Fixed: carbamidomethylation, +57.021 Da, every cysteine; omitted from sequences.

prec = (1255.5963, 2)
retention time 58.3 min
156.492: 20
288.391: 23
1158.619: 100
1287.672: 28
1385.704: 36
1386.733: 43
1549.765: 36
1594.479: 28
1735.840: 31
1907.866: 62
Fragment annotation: 1158.619 = y12 | 1287.672 = y13 +E | 1549.765 = y15 +FD | 1735.840 = y17 +GE | 1907.866 = y19 +GD
Top candidate: IWGFVGDGEFDEPETSGALSLAGR
Confidence in the match: 60%
Could also be: something unlisted (prob. 40%)
Observed mass: 2509.178 Da

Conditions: The sample comes from Ferrimicrobium acidiphilum DSM 19497. Experimental condition: strain: DSM 19497; material: cells. Proteins were subjected to digestion with trypsin. Spectra from Orbitrap Fusion, fragmentation method HCD.